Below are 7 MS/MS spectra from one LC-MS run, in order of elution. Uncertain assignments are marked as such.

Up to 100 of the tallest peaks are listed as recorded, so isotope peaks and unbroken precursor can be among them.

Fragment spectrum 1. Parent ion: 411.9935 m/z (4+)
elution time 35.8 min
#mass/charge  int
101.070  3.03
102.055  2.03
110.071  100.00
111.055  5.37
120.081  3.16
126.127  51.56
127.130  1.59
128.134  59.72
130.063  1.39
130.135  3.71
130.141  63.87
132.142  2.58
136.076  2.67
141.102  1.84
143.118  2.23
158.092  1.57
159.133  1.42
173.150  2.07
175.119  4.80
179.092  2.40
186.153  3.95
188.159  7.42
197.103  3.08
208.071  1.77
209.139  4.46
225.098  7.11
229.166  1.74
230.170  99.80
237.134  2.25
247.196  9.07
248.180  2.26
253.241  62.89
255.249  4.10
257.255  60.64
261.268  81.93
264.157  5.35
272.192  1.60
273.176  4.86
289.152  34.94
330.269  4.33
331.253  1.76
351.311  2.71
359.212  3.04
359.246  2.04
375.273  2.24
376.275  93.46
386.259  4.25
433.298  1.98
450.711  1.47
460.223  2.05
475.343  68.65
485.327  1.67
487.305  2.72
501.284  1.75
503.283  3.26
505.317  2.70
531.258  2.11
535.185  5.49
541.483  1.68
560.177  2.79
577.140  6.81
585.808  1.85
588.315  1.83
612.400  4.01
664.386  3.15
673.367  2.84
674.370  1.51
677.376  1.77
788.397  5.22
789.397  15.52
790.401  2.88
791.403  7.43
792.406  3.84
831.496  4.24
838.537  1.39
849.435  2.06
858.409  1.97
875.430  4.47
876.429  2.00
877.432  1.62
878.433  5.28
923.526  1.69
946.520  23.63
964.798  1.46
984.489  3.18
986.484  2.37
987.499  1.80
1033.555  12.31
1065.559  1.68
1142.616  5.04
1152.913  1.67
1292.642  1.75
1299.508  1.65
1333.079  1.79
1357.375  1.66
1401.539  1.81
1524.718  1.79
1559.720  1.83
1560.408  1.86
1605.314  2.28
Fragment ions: 110.071 is imm(H), 230.170 is whole tag, 376.275 is y1, 475.343 is y2, 130.141 is tag reporter, 128.134 is tag reporter, 126.127 is tag reporter, 946.520 is b4, 1033.555 is b5, 831.496 is b3, 612.400 is y3, 130.135 is tag reporter, 359.212 is b1, 359.246 is y1-NH3, 102.055 is imm(E), 585.808 is b6++, 588.315 is K(+229.16)DD internal, 127.130 is tag reporter
Proposed peptide: (+229.16)-EK(+229.16)DDSHVK(+229.16)
Confidence: strong
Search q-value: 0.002; Source protein: Dynein regulatry complex protein 1 (MGAL_10B004609, A0A8B6DGU4)

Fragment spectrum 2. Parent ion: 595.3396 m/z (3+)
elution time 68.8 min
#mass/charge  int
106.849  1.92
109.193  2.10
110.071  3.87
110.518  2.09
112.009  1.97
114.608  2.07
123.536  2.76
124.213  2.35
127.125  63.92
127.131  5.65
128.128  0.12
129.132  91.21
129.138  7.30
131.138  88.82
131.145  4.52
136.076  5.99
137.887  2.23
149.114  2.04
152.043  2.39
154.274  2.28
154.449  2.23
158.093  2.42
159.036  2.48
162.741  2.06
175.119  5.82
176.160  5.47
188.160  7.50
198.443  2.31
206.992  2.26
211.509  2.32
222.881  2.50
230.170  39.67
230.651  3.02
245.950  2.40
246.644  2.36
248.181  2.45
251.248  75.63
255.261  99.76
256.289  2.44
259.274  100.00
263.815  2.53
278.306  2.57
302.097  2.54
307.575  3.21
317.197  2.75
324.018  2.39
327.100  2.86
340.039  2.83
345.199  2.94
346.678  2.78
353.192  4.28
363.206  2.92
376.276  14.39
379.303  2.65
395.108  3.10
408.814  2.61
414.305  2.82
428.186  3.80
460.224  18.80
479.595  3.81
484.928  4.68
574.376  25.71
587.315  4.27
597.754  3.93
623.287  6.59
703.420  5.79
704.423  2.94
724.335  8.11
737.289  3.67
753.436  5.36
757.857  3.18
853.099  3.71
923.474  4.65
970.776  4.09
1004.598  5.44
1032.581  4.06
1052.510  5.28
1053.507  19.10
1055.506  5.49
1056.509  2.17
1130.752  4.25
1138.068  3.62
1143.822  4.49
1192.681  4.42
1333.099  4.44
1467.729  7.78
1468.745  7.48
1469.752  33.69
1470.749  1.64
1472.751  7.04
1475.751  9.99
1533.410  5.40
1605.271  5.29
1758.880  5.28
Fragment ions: 129.132 is tag reporter, 131.138 is tag reporter, 127.125 is tag reporter, 230.170 is whole tag, 574.376 is y3, 460.224 is b2, 376.276 is y1, 724.335 is b4, 129.138 is tag reporter, 623.287 is b3, 136.076 is imm(Y), 703.420 is y4, 127.131 is tag reporter, 131.145 is tag reporter, 230.651 is y2-NH3++, 704.423 is y4 iso1, 345.199 is b1, 128.128 is tag reporter
Proposed peptide: (+229.16)-DDYTK(+229.16)EPTK(+229.16)
Confidence: strong
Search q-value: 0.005; Source protein: Heat shock 70 kDa protein (MGAL_10B050492, A0A8B6ET28)

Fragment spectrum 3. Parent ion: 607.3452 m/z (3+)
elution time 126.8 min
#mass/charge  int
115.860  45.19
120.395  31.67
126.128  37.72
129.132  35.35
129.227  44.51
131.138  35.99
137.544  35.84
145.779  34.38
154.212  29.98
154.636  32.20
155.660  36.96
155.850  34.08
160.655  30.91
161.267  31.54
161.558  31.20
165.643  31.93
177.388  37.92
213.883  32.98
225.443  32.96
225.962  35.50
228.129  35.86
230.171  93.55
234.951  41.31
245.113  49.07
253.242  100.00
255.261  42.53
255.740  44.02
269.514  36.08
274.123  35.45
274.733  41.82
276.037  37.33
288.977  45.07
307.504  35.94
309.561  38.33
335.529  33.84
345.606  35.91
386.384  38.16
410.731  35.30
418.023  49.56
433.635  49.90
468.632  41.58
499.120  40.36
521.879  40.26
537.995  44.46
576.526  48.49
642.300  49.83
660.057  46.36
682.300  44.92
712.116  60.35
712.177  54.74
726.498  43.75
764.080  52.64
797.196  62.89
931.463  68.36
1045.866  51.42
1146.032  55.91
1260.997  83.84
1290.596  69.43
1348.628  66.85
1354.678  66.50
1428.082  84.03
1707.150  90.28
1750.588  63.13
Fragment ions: nothing assigned
Proposed peptide: no confident match

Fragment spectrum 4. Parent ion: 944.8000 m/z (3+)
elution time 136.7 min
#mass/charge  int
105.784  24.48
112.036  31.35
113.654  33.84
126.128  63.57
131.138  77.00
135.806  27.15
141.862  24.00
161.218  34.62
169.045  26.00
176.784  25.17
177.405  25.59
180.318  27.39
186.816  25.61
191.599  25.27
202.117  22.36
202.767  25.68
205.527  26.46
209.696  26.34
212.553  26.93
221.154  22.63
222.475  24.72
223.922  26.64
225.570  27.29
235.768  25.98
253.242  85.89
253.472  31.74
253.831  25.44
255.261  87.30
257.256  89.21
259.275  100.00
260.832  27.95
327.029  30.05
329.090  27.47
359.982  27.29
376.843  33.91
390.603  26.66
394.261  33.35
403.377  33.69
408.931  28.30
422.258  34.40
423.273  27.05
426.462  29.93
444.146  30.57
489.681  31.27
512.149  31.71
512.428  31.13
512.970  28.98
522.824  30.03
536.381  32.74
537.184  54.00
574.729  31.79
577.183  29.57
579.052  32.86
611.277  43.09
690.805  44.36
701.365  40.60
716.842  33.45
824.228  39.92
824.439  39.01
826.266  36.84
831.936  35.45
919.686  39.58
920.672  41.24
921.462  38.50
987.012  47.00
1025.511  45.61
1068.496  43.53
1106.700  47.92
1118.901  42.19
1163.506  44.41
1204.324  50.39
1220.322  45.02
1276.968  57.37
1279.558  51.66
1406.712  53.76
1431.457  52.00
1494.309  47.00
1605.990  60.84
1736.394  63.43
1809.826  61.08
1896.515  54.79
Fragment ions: 131.138 is tag reporter, 126.128 is tag reporter, 1406.712 is b12-NH3, 1279.558 is y12-NH3, 1025.511 is b8, 1068.496 is y10, 611.277 is y5, 824.439 is b6, 921.462 is b7-NH3
Proposed peptide: (+229.16)-YSGSTVNSPSLTINNAALSDEGSYR
Confidence: weak

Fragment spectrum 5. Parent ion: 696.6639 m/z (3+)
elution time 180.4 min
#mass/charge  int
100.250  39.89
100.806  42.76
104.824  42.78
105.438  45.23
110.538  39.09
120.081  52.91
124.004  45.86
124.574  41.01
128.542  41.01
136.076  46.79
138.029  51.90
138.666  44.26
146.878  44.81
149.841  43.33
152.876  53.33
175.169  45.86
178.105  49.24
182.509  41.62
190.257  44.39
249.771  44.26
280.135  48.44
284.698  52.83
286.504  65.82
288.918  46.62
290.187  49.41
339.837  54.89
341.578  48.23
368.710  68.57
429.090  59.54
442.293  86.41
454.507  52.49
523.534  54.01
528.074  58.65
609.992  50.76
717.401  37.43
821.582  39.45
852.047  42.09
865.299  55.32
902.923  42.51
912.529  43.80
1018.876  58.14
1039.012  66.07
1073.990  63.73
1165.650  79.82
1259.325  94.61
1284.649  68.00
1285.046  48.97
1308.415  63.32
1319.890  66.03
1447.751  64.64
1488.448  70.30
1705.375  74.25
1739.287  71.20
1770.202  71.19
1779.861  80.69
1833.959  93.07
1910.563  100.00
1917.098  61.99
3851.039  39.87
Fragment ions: nothing assigned
Proposed peptide: none found

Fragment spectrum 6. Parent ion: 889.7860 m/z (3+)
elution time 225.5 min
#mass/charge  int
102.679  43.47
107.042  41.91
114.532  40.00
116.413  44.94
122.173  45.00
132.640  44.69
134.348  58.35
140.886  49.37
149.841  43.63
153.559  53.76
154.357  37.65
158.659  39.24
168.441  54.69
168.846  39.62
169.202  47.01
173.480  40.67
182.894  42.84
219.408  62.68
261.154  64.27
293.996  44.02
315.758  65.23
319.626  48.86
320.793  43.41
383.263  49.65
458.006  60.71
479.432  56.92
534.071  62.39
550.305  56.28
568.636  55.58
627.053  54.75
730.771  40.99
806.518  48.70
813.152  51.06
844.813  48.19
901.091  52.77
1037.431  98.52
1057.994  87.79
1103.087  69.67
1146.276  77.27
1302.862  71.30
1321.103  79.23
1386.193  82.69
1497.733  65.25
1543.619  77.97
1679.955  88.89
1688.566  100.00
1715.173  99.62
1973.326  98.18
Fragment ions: nothing assigned
Proposed peptide: unknown

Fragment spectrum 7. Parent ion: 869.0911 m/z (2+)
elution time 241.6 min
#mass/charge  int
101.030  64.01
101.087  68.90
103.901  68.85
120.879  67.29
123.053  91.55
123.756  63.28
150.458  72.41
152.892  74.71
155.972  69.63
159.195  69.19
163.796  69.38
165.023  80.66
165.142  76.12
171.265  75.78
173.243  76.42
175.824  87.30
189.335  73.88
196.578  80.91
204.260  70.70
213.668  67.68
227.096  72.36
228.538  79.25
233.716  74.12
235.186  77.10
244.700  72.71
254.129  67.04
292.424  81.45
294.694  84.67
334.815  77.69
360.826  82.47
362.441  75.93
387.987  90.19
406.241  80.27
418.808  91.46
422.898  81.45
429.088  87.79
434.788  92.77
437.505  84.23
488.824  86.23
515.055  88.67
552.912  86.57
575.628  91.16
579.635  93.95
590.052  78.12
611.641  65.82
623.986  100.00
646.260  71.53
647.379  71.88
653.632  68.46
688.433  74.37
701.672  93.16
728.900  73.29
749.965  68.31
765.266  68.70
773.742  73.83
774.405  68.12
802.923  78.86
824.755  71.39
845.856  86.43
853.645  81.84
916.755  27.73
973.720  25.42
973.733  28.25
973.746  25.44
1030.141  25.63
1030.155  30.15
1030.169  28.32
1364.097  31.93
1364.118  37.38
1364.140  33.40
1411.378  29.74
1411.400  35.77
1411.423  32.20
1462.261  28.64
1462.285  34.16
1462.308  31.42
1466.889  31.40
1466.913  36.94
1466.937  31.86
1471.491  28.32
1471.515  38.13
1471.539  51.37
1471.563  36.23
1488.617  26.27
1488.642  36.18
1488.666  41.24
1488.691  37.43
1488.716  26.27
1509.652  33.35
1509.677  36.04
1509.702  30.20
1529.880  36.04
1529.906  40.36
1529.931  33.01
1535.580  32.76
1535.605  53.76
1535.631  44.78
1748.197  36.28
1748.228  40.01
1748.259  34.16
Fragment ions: nothing assigned
Proposed peptide: not identified

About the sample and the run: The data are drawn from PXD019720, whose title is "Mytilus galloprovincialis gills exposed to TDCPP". Sample origin: Mytilus galloprovincialis. Recorded for this sample: run type: fraction series; material: gills; mixed conditions: control, solvent control (acetone) and TDCPP 10 µg/L at 7 and 28 days; extract: high pH reversed-phase peptide fraction; fraction: fraction 3. Proteins were cut into peptides with trypsin. Spectra were acquired on LTQ Orbitrap Elite.